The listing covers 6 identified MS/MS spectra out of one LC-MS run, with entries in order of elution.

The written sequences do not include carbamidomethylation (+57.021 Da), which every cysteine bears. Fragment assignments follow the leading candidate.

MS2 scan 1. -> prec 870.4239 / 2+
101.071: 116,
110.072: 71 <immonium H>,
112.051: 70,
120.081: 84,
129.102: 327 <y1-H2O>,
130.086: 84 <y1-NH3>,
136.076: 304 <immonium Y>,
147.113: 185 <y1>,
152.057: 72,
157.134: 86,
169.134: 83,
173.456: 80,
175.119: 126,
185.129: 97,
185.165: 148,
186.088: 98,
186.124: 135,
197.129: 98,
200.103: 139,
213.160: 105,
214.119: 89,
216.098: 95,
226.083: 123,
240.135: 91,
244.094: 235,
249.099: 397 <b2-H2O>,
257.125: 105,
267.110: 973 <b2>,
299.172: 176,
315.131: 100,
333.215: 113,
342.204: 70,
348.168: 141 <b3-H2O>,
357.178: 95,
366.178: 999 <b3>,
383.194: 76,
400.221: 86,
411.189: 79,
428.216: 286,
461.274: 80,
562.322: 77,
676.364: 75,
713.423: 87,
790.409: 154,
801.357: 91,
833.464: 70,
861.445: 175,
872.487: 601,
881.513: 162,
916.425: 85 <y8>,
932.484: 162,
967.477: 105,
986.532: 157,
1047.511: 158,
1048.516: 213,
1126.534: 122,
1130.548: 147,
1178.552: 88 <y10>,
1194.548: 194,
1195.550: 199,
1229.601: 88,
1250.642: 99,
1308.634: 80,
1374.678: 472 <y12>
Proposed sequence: EHVPVYVTEDMVGHK - 90%
Calculated mass: 1738.8349 Da
Precursor mass error: -0.9 ppm
Intensity explained: 38%
Bond coverage: 5 of 14
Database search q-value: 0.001

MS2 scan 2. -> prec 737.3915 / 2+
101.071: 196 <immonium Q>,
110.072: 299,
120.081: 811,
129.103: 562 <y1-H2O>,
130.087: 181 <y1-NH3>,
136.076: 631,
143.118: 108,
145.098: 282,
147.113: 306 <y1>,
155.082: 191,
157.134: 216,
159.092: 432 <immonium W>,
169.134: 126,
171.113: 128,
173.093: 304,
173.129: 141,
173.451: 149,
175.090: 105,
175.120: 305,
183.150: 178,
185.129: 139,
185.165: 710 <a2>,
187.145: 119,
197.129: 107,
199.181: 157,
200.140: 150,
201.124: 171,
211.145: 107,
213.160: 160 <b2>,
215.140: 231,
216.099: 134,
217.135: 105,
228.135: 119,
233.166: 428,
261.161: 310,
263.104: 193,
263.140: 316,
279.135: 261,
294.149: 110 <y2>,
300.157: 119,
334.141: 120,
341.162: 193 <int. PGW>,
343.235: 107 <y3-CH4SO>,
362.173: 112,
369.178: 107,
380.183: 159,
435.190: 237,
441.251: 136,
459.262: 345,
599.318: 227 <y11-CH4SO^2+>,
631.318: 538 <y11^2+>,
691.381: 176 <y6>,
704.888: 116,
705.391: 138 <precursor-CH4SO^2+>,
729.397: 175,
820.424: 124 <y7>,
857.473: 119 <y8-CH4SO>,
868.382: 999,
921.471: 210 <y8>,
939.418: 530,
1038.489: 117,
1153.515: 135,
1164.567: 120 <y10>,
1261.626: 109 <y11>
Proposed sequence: VIPGWTEGVQLM[+15.9949]K - 99%
Calculated mass: 1472.7697 Da
Precursor mass error: -0.9 ppm
Intensity explained: 31%
Bond coverage: 7 of 12
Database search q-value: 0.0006

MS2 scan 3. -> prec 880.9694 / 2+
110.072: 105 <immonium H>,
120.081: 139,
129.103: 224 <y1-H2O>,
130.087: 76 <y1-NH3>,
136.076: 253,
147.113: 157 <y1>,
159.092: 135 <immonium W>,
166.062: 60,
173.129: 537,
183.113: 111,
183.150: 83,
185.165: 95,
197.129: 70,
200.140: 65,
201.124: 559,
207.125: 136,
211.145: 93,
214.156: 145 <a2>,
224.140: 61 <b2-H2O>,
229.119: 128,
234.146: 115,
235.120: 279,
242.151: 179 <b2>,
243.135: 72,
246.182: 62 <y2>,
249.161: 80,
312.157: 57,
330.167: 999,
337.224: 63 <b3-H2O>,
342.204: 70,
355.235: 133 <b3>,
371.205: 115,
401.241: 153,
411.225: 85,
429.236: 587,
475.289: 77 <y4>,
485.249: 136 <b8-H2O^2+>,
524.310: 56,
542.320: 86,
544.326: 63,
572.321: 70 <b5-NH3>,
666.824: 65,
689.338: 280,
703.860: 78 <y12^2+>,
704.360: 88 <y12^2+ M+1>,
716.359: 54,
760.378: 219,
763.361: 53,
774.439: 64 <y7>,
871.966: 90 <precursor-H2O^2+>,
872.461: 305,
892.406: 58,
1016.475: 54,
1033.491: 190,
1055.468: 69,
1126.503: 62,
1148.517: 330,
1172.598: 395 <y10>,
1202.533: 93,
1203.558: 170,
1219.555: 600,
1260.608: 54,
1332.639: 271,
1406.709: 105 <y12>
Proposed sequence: QLLPHPWDALDQTVK - 99%
Calculated mass: 1759.9257 Da
Precursor mass error: -0.8 ppm
Intensity explained: 23%
Bond coverage: 7 of 14
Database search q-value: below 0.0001
Looks chimeric with: SLEVIADCLAGFNHSK, 2+, precursor 880.94. Ions: b2 201.124, y2 234.146, b3 330.167, y3 371.205, b4 429.236, b5 542.320, y6 689.338, y7 760.378, y9 1033.491, y10 1148.517, y11 1219.555, y12 1332.639

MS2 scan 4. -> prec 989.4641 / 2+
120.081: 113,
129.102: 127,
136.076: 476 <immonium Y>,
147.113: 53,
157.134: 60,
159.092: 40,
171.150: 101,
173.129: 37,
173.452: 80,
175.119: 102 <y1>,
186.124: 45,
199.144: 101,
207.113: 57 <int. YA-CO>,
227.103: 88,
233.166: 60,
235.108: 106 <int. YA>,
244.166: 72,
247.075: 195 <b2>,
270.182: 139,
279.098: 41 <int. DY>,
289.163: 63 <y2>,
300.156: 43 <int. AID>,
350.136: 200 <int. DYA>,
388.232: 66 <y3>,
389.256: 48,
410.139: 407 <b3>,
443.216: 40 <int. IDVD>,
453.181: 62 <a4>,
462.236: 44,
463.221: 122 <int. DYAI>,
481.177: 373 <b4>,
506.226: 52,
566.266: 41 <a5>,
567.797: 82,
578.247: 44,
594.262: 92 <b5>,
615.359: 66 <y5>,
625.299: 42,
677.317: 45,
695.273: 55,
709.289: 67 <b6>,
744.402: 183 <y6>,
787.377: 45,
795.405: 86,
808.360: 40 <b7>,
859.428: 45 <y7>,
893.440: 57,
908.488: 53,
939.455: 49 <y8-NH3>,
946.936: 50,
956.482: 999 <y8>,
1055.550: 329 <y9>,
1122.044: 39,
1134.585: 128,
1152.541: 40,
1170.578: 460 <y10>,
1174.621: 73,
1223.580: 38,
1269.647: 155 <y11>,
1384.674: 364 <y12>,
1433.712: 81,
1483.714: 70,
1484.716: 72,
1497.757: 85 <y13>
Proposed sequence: MDYAIDVDVPDENIVNR - 99%
Calculated mass: 1976.9150 Da
Precursor mass error: -0.7 ppm
Intensity explained: 69%
Bond coverage: 14 of 16
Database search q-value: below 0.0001

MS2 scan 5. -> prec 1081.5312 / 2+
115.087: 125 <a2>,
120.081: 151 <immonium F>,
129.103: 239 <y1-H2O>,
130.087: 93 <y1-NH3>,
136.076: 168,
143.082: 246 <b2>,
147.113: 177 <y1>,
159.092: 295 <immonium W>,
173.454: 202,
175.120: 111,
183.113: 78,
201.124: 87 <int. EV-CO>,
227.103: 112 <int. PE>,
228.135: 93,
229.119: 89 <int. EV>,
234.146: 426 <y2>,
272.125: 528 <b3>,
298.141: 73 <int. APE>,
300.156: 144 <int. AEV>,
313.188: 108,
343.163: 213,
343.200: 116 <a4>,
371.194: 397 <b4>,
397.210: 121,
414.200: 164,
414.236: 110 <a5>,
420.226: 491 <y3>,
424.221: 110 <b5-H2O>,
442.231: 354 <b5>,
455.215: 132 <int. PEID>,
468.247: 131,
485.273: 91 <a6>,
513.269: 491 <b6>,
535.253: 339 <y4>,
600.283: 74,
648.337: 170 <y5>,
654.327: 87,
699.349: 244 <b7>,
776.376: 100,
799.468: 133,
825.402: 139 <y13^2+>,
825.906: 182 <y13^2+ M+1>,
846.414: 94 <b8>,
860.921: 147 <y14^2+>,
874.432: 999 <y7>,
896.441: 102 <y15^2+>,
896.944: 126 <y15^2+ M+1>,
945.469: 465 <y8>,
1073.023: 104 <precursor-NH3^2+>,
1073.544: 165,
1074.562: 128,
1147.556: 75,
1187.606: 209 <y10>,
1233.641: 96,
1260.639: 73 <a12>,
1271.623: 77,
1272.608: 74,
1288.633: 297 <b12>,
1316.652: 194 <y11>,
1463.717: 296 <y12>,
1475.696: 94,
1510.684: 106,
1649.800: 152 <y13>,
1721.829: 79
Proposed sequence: AAEVAAWFENKAPEIDWSK - 99%
Calculated mass: 2161.0480 Da
Precursor mass error: -0.1 ppm
Intensity explained: 78%
Bond coverage: 15 of 18
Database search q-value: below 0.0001

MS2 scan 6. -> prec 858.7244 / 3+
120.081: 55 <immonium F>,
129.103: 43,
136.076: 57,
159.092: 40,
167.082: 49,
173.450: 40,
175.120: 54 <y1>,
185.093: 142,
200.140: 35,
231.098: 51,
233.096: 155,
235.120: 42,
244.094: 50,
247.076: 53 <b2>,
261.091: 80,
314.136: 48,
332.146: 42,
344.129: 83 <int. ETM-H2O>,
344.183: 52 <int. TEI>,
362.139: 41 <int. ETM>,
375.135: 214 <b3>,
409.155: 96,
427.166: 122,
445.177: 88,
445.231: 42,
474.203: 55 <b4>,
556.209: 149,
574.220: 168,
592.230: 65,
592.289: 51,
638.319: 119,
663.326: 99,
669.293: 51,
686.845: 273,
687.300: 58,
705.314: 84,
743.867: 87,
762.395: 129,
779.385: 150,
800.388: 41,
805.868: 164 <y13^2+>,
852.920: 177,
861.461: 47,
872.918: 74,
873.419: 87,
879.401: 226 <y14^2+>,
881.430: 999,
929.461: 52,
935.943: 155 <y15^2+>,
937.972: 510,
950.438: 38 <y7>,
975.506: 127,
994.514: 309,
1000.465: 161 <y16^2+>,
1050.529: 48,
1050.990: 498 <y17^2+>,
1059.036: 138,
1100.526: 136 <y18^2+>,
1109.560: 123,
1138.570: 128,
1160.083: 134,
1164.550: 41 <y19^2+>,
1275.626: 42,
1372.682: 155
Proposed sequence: MDQVTEIFGQNVFDEETMRER - 90%
Calculated mass: 2573.1526 Da
Precursor mass error: -0.5 ppm
Intensity explained: 26%
Bond coverage: 9 of 20
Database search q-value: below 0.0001

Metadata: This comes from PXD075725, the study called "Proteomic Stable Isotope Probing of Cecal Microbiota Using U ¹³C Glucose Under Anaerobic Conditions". Experimental condition: organism: mouse cecal microbiota; treatment: 100% U-13C glucose labelling; medium: deoxygenated M9 medium with 0.3 g/L sodium thioglycolate; setting: anaerobic incubation. Proteins were digested with trypsin. MS/MS on Orbitrap Fusion Lumos, fragmentation by HCD.